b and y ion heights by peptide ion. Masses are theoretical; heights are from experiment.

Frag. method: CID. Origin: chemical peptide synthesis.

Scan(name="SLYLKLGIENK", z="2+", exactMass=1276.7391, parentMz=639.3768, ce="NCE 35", msms=[(201.123, 5, "b2"), (261.156, 17, "y2"), (337.198, 2, "y6^2+"), (364.187, 36, "b3"), (390.198, 7, "y3"), (401.245, 2, "y7^2+"), (457.787, 3, "y8^2+"), (477.271, 12, "b4"), (503.282, 6, "y4"), (539.319, 100, "y9^2+"), (560.304, 45, "y5"), (595.861, 7, "y10^2+"), (605.366, 4, "b5"), (673.388, 57, "y6"), (718.450, 25, "b6"), (775.471, 7, "b7"), (801.483, 54, "y7"), (888.555, 13, "b8"), (914.567, 38, "y8"), (1017.598, 23, "b9"), (1077.630, 28, "y9"), (1131.641, 7, "b10")])

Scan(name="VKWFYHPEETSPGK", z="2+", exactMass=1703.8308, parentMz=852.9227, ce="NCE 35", msms=[(301.187, 15, "y3"), (374.180, 3, "y7^2+"), (388.219, 5, "y4"), (414.250, 7, "b3"), (489.267, 8, "y5"), (491.235, 2, "y9^2+"), (544.272, 3, "b8^2+"), (561.318, 6, "b4"), (572.767, 4, "y10^2+"), (608.793, 2, "b9^2+"), (618.309, 8, "y6"), (646.301, 3, "y11^2+"), (659.317, 2, "b10^2+"), (702.833, 1, "b11^2+"), (724.382, 17, "b5"), (739.341, 100, "y12^2+"), (747.352, 5, "y7"), (779.870, 3, "b13^2+"), (803.388, 17, "y13^2+"), (844.405, 83, "y8"), (861.441, 43, "b6"), (958.493, 2, "b7"), (981.464, 57, "y9"), (1087.536, 7, "b8"), (1144.527, 35, "y10"), (1216.579, 11, "b9"), (1291.595, 32, "y11"), (1317.626, 8, "b10"), (1404.658, 24, "b11"), (1477.675, 17, "y12")])

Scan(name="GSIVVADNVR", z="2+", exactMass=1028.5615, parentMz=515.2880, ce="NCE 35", msms=[(175.119, 4, "y1"), (258.145, 15, "b3"), (274.187, 7, "y2"), (357.213, 44, "b4"), (386.719, 9, "y7^2+"), (388.230, 8, "y3"), (443.261, 11, "y8^2+"), (456.282, 54, "b5"), (486.777, 12, "y9^2+"), (503.257, 45, "y4"), (527.319, 12, "b6"), (574.294, 97, "y5"), (642.346, 8, "b7"), (673.363, 100, "y6"), (756.389, 5, "b8"), (772.431, 39, "y7"), (855.457, 6, "b9")])

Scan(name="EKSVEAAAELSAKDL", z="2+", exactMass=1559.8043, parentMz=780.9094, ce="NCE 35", msms=[(345.177, 2, "b3"), (358.185, 1, "b7^2+"), (375.224, 9, "y3"), (393.703, 1, "b8^2+"), (444.245, 5, "b4"), (446.261, 7, "y4"), (458.225, 1, "b9^2+"), (514.767, 8, "b10^2+"), (533.293, 19, "y5"), (558.283, 2, "b11^2+"), (559.290, 2, "y11^2+"), (573.288, 6, "b5"), (593.801, 2, "b12^2+"), (608.825, 5, "y12^2+"), (644.325, 11, "b6"), (646.377, 16, "y6"), (652.341, 3, "y13^2+"), (657.849, 7, "b13^2+"), (715.362, 100, "b7"), (716.388, 23, "y14^2+"), (786.399, 6, "b8"), (846.457, 23, "y8"), (915.442, 11, "b9"), (917.494, 20, "y9"), (988.531, 25, "y10"), (1028.526, 13, "b10"), (1115.558, 7, "b11"), (1117.573, 28, "y11"), (1186.595, 8, "b12"), (1216.642, 9, "y12"), (1303.674, 15, "y13"), (1314.690, 4, "b13")])

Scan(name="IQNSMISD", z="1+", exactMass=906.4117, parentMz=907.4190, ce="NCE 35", msms=[(356.193, 4, "b3"), (443.225, 8, "b4"), (465.201, 1, "y4"), (552.233, 3, "y5"), (574.265, 41, "b5"), (666.276, 17, "y6"), (687.349, 100, "b6"), (774.381, 28, "b7"), (794.335, 2, "y7")])

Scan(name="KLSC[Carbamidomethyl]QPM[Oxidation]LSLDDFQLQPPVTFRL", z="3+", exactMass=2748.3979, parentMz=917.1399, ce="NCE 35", msms=[(288.203, 2, "y2"), (366.724, 1, "y6^2+"), (415.250, 21, "y7^2+"), (435.271, 2, "y3"), (489.249, 2, "b4"), (536.319, 15, "y4"), (599.851, 2, "y10^2+"), (617.308, 6, "b5"), (673.385, 3, "y11^2+"), (730.898, 1, "y12^2+"), (732.440, 5, "y6"), (776.363, 3, "b13^2+"), (788.412, 2, "y13^2+"), (829.493, 100, "y7"), (840.392, 9, "b14^2+"), (844.954, 2, "y14^2+"), (861.396, 3, "b7"), (888.470, 8, "y15^2+"), (896.934, 16, "b15^2+"), (957.552, 15, "y8"), (960.963, 79, "b16^2+"), (974.480, 3, "b8"), (1009.490, 2, "b17^2+"), (1058.016, 1, "b18^2+"), (1061.512, 1, "b9"), (1067.056, 2, "y18^2+"), (1070.636, 5, "y9"), (1107.550, 23, "b19^2+"), (1158.074, 5, "b20^2+"), (1174.596, 1, "b10"), (1198.694, 1, "y10"), (1231.608, 10, "b21^2+"), (1289.623, 1, "b11"), (1551.718, 1, "b13"), (1792.861, 2, "b15"), (1920.919, 5, "b16")])

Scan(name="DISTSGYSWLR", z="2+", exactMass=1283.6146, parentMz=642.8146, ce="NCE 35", msms=[(229.118, 22, "b2"), (288.203, 13, "y2"), (316.150, 12, "b3"), (417.198, 4, "b4"), (434.719, 1, "y7^2+"), (474.282, 22, "y3"), (485.243, 2, "y8^2+"), (504.230, 10, "b5"), (528.759, 62, "y9^2+"), (561.314, 59, "y4"), (585.301, 2, "y10^2+"), (724.315, 46, "b7"), (781.399, 77, "y6"), (811.347, 11, "b8"), (868.431, 62, "y7"), (969.479, 29, "y8"), (997.426, 7, "b9"), (1056.511, 100, "y9"), (1110.510, 9, "b10")])

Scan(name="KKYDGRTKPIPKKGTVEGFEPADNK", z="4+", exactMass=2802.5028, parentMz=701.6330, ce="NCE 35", msms=[(257.197, 2, "b2"), (261.156, 15, "y2"), (272.640, 2, "y5^2+"), (283.824, 4, "b7^3+"), (376.183, 2, "y3"), (425.233, 3, "b7^2+"), (447.220, 2, "y4"), (464.565, 1, "y13^3+"), (471.617, 1, "b12^3+"), (489.280, 8, "b8^2+"), (503.727, 2, "y9^2+"), (514.316, 7, "b13^3+"), (533.323, 3, "b14^3+"), (535.287, 19, "b4"), (537.806, 1, "b9^2+"), (539.614, 1, "y15^3+"), (544.273, 39, "y5"), (567.005, 4, "b15^3+"), (577.309, 2, "y16^3+"), (594.348, 25, "b10^2+"), (600.028, 21, "b16^3+"), (603.786, 1, "y11^2+"), (609.660, 4, "y17^3+"), (632.296, 5, "y12^2+"), (642.875, 34, "b11^2+"), (652.358, 4, "y18^3+"), (662.049, 15, "b18^3+"), (673.315, 8, "y6"), (686.041, 6, "y19^3+"), (706.922, 6, "b12^2+"), (711.072, 10, "b19^3+"), (748.410, 21, "b6"), (754.086, 44, "b20^3+"), (757.081, 86, "y21^3+"), (770.970, 7, "b13^2+"), (786.437, 5, "b21^3+"), (795.424, 7, "y22^3+"), (799.480, 7, "b14^2+"), (808.918, 18, "y15^2+"), (810.116, 10, "b22^3+"), (820.384, 6, "y7"), (848.459, 100, "b23^3+"), (849.458, 65, "b7"), (865.460, 3, "y16^2+"), (877.405, 22, "y8"), (886.473, 47, "b24^3+"), (892.477, 90, "y24^3+"), (899.539, 6, "b16^2+"), (913.986, 15, "y17^2+"), (964.060, 5, "b17^2+"), (977.553, 8, "b8"), (992.571, 3, "b18^2+"), (1006.448, 18, "y9"), (1028.557, 2, "y19^2+"), (1066.105, 2, "b19^2+"), (1074.605, 2, "b9"), (1105.516, 3, "y10"), (1106.608, 1, "y20^2+"), (1130.626, 13, "b20^2+"), (1135.119, 3, "y21^2+"), (1187.690, 4, "b10"), (1206.564, 1, "y11"), (1263.585, 7, "y12"), (1274.164, 1, "y23^2+"), (1284.742, 1, "b11")])

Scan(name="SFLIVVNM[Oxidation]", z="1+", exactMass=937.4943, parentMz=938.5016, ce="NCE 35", msms=[(280.096, 12, "y2"), (348.192, 17, "b3"), (379.165, 22, "y3"), (461.276, 34, "b4"), (478.233, 45, "y4"), (560.344, 100, "b5"), (591.317, 13, "y5"), (659.413, 99, "b6"), (704.401, 13, "y6"), (773.456, 48, "b7")])

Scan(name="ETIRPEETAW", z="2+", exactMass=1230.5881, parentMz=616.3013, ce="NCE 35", msms=[(205.097, 45, "y1"), (231.098, 2, "b2"), (276.134, 17, "y2"), (377.182, 17, "y3"), (444.714, 2, "y7^2+"), (478.738, 10, "b8^2+"), (500.283, 21, "b4"), (501.256, 11, "y8^2+"), (506.225, 8, "y4"), (514.256, 58, "b9^2+"), (597.336, 10, "b5"), (726.378, 3, "b6"), (732.320, 16, "y6"), (855.421, 23, "b7"), (888.421, 7, "y7"), (956.468, 20, "b8"), (1001.505, 3, "y8"), (1027.505, 100, "b9"), (1102.553, 2, "y9")])